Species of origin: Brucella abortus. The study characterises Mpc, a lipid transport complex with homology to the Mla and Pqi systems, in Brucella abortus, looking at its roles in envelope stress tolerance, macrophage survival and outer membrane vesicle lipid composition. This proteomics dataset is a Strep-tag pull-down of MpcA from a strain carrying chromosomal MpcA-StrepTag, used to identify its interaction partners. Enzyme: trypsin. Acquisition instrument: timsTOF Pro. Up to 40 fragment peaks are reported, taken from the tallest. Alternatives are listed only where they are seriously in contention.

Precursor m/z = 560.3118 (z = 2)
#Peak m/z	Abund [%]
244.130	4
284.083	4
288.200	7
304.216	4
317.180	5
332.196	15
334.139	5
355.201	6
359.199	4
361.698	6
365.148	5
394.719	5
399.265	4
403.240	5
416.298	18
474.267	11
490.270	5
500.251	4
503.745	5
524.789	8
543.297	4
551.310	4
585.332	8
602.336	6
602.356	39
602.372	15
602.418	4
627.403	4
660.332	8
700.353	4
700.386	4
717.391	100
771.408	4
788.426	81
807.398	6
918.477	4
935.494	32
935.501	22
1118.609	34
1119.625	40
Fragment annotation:
* 416.30 = y3 +IRK
* 602.36 = y5 +GE
* 717.39 = y6 +D
* 359.20 = y6²⁺
* 788.43 = y7 +A
* 394.72 = y7²⁺
* 935.49 = y8 +F
* 524.79 = y9²⁺ +L
* 332.20 = b3 +ALF
* 403.24 = b4 +A
* 399.27 = y3-NH3
* 585.33 = y5-NH3
* 700.35 = y6-NH3
* 771.41 = y7-NH3
* 918.48 = y8-NH3
* 500.25 = b5-H2O
* 551.31 = precursor-H2O²⁺
* 334.14 = internal FAD
First choice: ALFADGEIRK [near certain]
Theoretical neutral mass: 1118.6084 Da | Matched intensity: 62% | Bond coverage: 6 of 9 | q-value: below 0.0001 | Taxon: Brucella abortus